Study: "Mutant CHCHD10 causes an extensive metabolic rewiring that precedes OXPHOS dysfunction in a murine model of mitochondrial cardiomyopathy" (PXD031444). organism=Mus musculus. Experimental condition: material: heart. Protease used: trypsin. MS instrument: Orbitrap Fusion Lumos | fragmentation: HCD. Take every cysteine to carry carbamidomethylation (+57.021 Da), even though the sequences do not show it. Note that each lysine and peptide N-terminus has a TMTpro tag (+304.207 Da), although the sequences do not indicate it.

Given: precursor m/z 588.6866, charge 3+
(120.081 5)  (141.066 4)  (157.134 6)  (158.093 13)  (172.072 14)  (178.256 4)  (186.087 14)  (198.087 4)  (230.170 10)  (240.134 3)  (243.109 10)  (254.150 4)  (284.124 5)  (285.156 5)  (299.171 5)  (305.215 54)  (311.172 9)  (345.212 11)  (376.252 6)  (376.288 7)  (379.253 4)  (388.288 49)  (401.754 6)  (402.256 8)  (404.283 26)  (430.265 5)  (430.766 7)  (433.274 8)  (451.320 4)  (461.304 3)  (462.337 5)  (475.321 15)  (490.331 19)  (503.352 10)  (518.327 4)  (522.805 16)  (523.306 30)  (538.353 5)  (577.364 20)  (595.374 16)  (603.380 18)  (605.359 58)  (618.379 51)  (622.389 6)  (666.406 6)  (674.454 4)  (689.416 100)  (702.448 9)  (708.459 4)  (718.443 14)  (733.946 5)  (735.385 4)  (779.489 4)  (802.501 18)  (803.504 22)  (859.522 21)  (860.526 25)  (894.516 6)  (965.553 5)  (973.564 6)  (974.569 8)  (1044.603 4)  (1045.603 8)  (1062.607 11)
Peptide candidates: {"QLGVPADILQHLR": "fairly confident"}
Mods: only the fixed ones
Theoretical neutral mass: 1763.0378 Da
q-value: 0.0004
From protein: Yae1 domain containing 1 (Yae1d1, Q9DAY6)
Organism: Mus musculus
Neutral mass: 1763.038 Da
Identified fragments:
cleaved tag	305.215
b3	603.380
y9-H2O^2	522.805
y1-NH3	158.093
y9	1062.607
b4	702.448
b1	433.274
y7	894.516
y5	666.406
y8	965.553
y6	779.489
a4	674.454
y9-H2O	1044.603